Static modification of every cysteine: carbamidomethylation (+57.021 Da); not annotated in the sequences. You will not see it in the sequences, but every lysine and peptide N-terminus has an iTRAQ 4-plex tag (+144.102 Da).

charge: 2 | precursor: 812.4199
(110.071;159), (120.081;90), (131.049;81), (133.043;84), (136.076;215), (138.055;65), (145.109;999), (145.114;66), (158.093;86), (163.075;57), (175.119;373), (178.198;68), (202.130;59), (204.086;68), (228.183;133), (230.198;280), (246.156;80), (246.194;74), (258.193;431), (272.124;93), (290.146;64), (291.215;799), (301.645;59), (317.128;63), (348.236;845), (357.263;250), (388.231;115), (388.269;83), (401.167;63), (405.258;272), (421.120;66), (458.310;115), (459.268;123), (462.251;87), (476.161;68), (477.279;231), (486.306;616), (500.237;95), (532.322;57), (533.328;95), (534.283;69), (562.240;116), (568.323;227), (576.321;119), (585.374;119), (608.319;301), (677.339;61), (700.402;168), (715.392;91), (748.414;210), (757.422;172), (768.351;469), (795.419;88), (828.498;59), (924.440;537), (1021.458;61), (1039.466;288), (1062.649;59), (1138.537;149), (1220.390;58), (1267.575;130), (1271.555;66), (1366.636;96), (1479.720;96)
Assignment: IVEVN[Deamidated]GVCMEGK (99%)
Modifications: deamidation on N5; Monoisotopic mass: 1622.8252 Da; Error: +0.1 ppm; Bonds covered: 11 of 11; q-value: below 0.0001; Protein match: Na(+)/H(+) exchange regulatory cofactor NHE-RF1 (Nherf1, P70441); Protein positions: 194-205; Order taken from the database: none
Peak identities: 291.215 [y1] | 348.236 [y2] | 477.279 [y3] | 608.319 [y4] | 768.351 [y5] | 924.440 [y7] | 1039.466 [y8] | 1138.537 [y9] | 1267.575 [y10] | 1366.636 [y11] | 258.193 [b1] | 357.263 [b2] | 486.306 [b3] | 585.374 [b4] | 700.402 [b5] | 757.422 [b6] | 459.268 [y3-H2O] | 1021.458 [y8-H2O] | 230.198 [a1] | 458.310 [a3] | 272.124 [internal VN[Deamidated]G] | 317.128 [internal GVC] | 401.167 [internal EVN[Deamidated]G] | 421.120 [internal CME] | 133.043 [imm(C(cam))] | 145.109 [whole tag]

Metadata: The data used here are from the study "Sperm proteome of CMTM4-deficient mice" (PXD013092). The biological source of the sample is Mus musculus. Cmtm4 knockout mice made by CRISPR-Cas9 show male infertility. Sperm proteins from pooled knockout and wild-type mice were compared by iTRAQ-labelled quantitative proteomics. Experimental condition: material: sperm; itraq mix: Cmtm4 knockout and wild type. The enzyme used for digestion was trypsin. Mass spectrometer: Q Exactive.